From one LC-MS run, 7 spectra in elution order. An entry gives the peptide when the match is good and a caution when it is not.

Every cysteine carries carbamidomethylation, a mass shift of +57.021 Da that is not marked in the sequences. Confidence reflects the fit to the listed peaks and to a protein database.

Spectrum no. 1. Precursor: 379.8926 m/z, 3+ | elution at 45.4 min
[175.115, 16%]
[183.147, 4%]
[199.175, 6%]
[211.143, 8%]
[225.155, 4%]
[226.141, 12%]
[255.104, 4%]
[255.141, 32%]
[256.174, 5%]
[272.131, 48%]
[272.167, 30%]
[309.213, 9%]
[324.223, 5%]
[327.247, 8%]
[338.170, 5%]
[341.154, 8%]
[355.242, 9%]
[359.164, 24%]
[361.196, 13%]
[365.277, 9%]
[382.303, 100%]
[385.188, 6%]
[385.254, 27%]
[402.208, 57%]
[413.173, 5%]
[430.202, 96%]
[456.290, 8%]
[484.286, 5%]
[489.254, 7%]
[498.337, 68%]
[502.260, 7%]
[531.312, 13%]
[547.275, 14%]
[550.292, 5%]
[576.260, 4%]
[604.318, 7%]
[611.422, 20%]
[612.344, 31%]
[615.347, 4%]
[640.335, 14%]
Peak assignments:
ion	m/z
y1 +R	175.115
y2 +P	272.167
y3 +L	385.254
y4 +I	498.337
y5 +L	611.422
b2 +RD	272.131
b3 +S	359.164
b4 +A	430.202
b6 +PL	640.335
y2-NH3	255.141
b2-NH3	255.104
b3-H2O	341.154
b4-NH3	413.173
a4	402.208
a6	612.344
internal PL-CO	183.147
internal PL	211.143
internal PLI	324.223
Proposed peptides:
1) RDSAPLILPR: secure
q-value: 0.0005 | Residues the ladder does not order: R1-D2

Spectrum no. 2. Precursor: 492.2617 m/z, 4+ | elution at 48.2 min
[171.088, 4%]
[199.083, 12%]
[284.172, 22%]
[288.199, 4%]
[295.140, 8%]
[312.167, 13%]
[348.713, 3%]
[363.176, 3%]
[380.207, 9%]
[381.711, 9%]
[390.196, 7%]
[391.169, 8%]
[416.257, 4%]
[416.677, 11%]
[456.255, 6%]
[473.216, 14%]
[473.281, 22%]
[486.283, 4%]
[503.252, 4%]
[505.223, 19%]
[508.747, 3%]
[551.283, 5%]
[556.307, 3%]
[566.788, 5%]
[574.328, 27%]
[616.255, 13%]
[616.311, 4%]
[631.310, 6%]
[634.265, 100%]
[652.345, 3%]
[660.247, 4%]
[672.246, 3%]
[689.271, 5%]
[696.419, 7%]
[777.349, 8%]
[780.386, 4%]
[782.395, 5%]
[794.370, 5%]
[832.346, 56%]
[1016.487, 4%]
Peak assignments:
ion	m/z
y2 +LR	288.199
y3 +Q	416.257
y4 +G	473.281
y5 +T	574.328
y4-NH3	456.255
b4-H2O	391.169
b8-H2O	777.349
b10-NH3²⁺	503.252
b11-H2O²⁺	566.788
b12-H2O²⁺	631.310
Proposed peptides:
1) EAAHLGTDKVQELTGQLR: uncertain

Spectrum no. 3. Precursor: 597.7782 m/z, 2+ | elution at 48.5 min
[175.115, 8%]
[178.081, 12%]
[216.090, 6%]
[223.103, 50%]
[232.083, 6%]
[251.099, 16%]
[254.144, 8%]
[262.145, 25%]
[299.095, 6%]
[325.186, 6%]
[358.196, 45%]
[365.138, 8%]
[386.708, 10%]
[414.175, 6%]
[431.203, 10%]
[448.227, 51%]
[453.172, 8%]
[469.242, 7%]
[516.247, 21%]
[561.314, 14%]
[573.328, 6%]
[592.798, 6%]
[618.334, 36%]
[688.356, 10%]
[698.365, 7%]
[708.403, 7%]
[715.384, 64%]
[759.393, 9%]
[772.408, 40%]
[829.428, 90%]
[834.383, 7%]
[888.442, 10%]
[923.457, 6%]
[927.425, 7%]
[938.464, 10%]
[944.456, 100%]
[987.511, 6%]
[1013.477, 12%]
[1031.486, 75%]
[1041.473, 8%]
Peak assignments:
ion	m/z
y3 +WSR	448.227
y4 +L	561.314
y5 +G	618.334
y6 +P	715.384
y6²⁺	358.196
y7 +G	772.408
y7²⁺	386.708
y8 +G	829.428
y9 +D	944.456
y10 +S	1031.486
y10²⁺	516.247
b2 +YS	251.099
y3-NH3	431.203
y6-NH3	698.365
y9-NH3	927.425
y10-H2O	1013.477
a2	223.103
internal GPGL	325.186
Proposed peptides:
1) YSDGGPGLWSR: secure
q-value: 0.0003 | Residues the ladder does not order: W9-R11

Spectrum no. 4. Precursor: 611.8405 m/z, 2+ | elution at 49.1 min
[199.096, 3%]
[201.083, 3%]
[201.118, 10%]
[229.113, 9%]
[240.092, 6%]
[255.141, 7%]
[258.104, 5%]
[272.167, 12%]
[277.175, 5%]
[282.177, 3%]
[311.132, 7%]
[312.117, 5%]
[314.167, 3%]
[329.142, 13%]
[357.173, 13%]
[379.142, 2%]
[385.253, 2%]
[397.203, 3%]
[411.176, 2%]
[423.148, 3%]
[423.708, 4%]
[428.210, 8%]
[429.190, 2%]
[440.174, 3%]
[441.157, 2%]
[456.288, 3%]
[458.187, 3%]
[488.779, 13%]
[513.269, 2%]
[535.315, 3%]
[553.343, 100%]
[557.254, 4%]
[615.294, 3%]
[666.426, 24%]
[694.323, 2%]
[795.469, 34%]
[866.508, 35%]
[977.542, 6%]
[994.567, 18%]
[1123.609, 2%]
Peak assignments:
ion	m/z
y2 +PR	272.167
y3 +I	385.253
y4 +A	456.288
y5 +P	553.343
y5²⁺	277.175
y6 +I	666.426
y7 +E	795.469
y8 +A	866.508
y9 +Q	994.567
y10 +E	1123.609
b2 +VE	229.113
b3 +Q	357.173
b4 +A	428.210
b5 +E	557.254
y2-NH3	255.141
y9-NH3	977.542
y9-H2O²⁺	488.779
a2	201.118
internal EQA-H2O	311.132
internal AEI	314.167
internal EQA	329.142
internal EQAE	458.187
Proposed peptides:
1) VEQAEIPAIPR: secure
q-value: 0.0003 | Residues the ladder does not order: P10-R11

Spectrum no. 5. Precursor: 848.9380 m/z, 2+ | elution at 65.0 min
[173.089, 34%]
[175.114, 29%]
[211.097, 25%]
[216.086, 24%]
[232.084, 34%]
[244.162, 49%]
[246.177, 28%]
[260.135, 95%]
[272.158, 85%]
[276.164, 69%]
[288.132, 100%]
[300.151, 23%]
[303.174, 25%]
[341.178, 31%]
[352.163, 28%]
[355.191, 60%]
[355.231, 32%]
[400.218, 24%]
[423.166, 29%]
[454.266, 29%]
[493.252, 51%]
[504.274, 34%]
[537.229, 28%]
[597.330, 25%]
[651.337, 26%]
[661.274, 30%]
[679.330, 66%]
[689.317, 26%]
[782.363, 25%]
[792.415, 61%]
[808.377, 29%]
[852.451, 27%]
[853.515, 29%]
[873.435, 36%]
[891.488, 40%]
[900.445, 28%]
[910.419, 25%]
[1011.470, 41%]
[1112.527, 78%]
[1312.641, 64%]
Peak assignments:
ion	m/z
y1 +R	175.114
y2 +T	276.164
y4 +LD	504.274
y6 +YD	782.363
y7 +Q	910.419
y8 +T	1011.470
y9 +T	1112.527
y11 +SI	1312.641
b2 +TA	173.089
b3 +V	272.158
b5-H2O	454.266
a3	244.162
Proposed peptides:
1) TAVISITTQYDLDTR: secure
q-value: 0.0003 | Residues the ladder does not order: T1-A2, S5-I6, Y10-D11, L12-D13

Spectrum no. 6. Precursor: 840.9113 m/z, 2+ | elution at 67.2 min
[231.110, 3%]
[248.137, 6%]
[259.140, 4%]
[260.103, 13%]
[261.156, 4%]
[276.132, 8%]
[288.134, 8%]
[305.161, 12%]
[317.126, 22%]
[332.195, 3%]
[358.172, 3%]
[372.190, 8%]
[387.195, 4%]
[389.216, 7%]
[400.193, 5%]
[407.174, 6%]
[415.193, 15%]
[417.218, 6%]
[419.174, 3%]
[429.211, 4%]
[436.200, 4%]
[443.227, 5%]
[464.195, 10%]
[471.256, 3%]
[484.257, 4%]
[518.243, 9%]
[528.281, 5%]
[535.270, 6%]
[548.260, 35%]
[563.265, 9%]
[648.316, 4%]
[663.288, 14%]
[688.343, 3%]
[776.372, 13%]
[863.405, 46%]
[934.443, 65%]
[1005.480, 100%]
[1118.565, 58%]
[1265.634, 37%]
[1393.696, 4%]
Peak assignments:
ion	m/z
y3 +NQR	417.218
y4 +M	548.260
y5 +D	663.288
y6 +L	776.372
y7 +S	863.405
y8 +A	934.443
y9 +A	1005.480
y10 +L	1118.565
y11 +F	1265.634
y12 +Q	1393.696
b3 +VGM	288.134
b5 +QF	563.265
y3-NH3	400.193
y12-H2O²⁺	688.343
a5	535.270
internal QF	276.132
internal GMQ	317.126
internal FLA	332.195
internal QFL	389.216
internal MQF	407.174
internal GMQF	464.195
Proposed peptides:
1) VGMQFLAASLDMNQR: secure
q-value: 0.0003 | Residues the ladder does not order: V1-M3, N13-R15

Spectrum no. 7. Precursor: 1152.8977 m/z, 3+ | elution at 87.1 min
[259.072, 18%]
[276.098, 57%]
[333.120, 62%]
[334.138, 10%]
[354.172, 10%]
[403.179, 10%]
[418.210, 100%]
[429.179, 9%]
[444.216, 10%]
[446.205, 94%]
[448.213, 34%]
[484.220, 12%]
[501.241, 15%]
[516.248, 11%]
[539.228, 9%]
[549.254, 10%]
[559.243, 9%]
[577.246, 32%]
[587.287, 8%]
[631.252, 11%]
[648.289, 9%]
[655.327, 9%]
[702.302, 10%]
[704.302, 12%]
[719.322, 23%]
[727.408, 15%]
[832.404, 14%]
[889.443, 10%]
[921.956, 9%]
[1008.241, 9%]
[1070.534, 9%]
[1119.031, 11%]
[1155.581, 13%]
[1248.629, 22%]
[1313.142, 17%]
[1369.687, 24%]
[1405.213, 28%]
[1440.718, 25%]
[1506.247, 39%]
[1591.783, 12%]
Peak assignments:
ion	m/z
y3 +WDK	448.213
y7	889.443
y19²⁺	1070.534
y23²⁺	1248.629
y24²⁺ +E	1313.142
y25²⁺ +L	1369.687
y26²⁺ +A	1405.213
y27²⁺ +A	1440.718
y28²⁺ +M	1506.247
b2 +M[+15.9949]Q	276.098
b3 +G	333.120
b4 +I	446.205
b5 +M	577.246
b6 +A	648.289
b7 +A	719.322
b8 +L	832.404
y8-NH3²⁺	501.241
b2-NH3	259.072
b4-NH3	429.179
b5-H2O	559.243
b6-NH3	631.252
b7-CH4SO	655.327
b7-NH3	702.302
a4	418.210
a5	549.254
Proposed peptides:
1) M[+15.9949]QGIMAALEAGDINALHTLGTNVTEALEQWDK: probable
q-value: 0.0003 | Residues the ladder does not order: M1-Q2, A10-I13, N14-E25, A26-Q29, W30-K32

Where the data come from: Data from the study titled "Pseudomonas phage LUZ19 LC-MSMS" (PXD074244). Organism: Pseudomonas phage LUZ19. Proteomic characterisation of purified virions of the lytic Pseudomonas aeruginosa phage LUZ19, done alongside cryo-electron microscopy of the virion structure and cryo-electron tomography of its attachment to host cells. A single sample was analysed to identify the virion proteins. The digesting enzyme was trypsin. Data acquired on impact II.